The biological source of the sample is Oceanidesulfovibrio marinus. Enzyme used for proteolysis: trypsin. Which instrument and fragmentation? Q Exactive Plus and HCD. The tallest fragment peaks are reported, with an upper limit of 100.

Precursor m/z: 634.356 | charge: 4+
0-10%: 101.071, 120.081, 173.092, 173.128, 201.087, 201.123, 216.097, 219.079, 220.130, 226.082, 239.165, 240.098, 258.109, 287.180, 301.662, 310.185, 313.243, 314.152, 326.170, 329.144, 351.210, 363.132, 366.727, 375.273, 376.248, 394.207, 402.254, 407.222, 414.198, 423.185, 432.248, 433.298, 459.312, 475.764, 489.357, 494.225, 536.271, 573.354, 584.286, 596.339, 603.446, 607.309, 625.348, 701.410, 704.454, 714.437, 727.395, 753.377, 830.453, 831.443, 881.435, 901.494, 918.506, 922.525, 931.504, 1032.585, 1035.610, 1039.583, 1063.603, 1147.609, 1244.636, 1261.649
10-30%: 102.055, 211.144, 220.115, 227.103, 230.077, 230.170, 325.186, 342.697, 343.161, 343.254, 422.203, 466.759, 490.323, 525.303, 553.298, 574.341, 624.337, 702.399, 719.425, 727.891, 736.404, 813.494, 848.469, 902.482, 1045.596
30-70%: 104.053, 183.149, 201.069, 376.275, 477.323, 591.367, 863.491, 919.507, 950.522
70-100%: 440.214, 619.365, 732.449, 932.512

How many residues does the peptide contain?
18 residues in total.

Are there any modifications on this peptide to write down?
Yes, the peptide is modified: a TMT 6/10/11-plex tag on the N-terminus and a TMT 6/10/11-plex tag on K18.

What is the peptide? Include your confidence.
(tmt)-LFEIMSIPLNDIAEQNTK(tmt), 99%

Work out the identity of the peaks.
376.275 y1 +K(tmt) | 477.323 y2 +T | 239.165 y2++ | 591.367 y3 +N | 719.425 y4 +Q | 848.469 y5 +E | 919.507 y6 +A | 1032.585 y7 +I | 1147.609 y8 +D | 1261.649 y9 +N | 736.404 y11++ +PL | 343.254 b1 +(tmt)-L | 490.323 b2 +F | 619.365 b3 +E | 732.449 b4 +I | 863.491 b5 +M | 950.522 b6 +S | 1063.603 b7 +I | 459.312 y2-H2O | 573.354 y3-H2O | 574.341 y3-NH3 | 287.180 y3-H2O++ | 701.410 y4-H2O | 702.399 y4-NH3 | 351.210 y4-H2O++ | 830.453 y5-H2O | 831.443 y5-NH3 | 901.494 y6-H2O | 902.482 y6-NH3 | 1244.636 y9-NH3 | 727.395 y11-H2O++ | 727.891 y11-NH3++ | 714.437 b4-H2O | 932.512 b6-H2O | 1045.596 b7-H2O | 704.454 a4 | 922.525 a6 | 1035.610 a7 | 173.092 int AE-CO | 173.128 int SI-CO | 183.149 int IP-CO | 201.069 int MS-H2O | 201.087 int AE | 201.123 int SI | 211.144 int IP | 216.097 int NT | 219.079 int MS | 230.077 int ND | 240.098 int EQ-H2O | 258.109 int EQ | 325.186 int PLN | 329.144 int AEQ | 343.161 int LND | 414.198 int NDIA | 440.214 int PLND | 553.298 int PLNDI | 624.337 int PLNDIA | 101.071 Imm-Q | 102.055 Imm-E | 104.053 Imm-M | 120.081 Imm-F | 230.170 tag ion

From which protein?
Glycine betaine/L-proline ABC transporter substrate-binding protein ProX (proX, A0A6P1ZF96), residues 288 to 305.

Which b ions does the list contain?
b1, b2, b3, b4, b5, b6 and b7.

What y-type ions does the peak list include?
y1, y2, y3, y4, y5, y6, y7, y8, y9 and y11.